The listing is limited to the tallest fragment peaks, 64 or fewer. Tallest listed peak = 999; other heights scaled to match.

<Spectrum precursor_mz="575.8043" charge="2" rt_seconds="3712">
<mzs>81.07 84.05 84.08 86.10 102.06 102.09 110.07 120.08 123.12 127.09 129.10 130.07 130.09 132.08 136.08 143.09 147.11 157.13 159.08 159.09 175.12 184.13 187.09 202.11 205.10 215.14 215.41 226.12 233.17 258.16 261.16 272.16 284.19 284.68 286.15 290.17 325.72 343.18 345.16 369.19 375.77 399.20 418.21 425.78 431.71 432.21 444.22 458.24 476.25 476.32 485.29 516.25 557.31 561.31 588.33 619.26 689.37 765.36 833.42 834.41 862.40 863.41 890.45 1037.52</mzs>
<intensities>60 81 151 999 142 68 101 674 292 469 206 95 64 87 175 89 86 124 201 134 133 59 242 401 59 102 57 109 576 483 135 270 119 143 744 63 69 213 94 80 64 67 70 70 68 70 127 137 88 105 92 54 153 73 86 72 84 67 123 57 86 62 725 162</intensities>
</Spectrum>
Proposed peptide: IFGGSTGGWLR (confidence 0.99)
Theoretical neutral mass: 1149.5931 Da | Precursor error: +0.8 ppm | Share of listed intensity explained: 45% | Bond coverage: 7 of 10 | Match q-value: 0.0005 | Measured neutral mass: 1149.594 Da | Residues the ladder does not order: G4-S5, G7-W9
What each peak is:
mz,ion
175.12,y1 +R
588.33,y5
689.37,y6 +T
833.42,y8 +GS
890.45,y9 +G
1037.52,y10 +F
261.16,b2 +IF
863.41,b9
286.15,y5-NH3²⁺
444.22,b5-H2O
233.17,a2
159.08,int TG
205.10,int FG
86.10,immonium L/I
120.08,immonium F
159.09,immonium W

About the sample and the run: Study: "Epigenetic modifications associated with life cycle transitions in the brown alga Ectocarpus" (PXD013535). The material is from Ectocarpus siliculosus. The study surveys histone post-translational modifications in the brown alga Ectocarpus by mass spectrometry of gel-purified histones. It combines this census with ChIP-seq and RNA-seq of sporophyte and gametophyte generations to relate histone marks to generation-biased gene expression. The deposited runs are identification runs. Sample conditions: strain: Ec32; material: histones from isolated nuclei; extract: acid-extracted histones, SDS-PAGE gel band, protease digest. The enzyme used for digestion was trypsin. Instrument used: Q Exactive HF-X. Fragmentation used: HCD.